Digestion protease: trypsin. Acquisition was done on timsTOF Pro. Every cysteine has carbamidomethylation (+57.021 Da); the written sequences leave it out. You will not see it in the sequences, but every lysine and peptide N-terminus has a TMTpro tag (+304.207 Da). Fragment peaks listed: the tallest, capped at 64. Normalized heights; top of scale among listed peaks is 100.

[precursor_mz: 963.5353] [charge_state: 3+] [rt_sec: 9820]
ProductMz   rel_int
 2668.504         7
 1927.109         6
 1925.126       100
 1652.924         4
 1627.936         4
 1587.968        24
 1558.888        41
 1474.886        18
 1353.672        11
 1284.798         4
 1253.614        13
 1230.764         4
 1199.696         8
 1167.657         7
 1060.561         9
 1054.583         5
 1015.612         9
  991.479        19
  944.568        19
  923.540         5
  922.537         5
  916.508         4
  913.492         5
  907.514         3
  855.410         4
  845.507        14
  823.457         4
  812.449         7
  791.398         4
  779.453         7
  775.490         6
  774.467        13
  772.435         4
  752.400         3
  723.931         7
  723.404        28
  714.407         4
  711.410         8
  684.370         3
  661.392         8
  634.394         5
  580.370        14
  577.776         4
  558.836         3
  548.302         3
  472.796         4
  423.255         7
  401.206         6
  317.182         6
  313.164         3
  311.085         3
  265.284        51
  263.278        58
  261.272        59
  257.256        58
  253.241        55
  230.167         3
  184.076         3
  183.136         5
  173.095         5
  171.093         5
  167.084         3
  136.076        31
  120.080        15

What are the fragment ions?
{"y4": 779.453, "y5": 907.514, "y6": 1054.583, "y7": 1167.657, "b2": 548.302, "b3": 661.392, "b4": 774.467, "b5": 845.507, "b6": 944.568, "b7": 1015.612, "b12": 1558.888, "b9-H2O": 1199.696, "int. FQDK": 823.457, "imm F": 120.080, "imm Y": 136.076}

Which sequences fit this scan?
ENIIAVATTNNLYIFQDKVN
Match probability: 0.99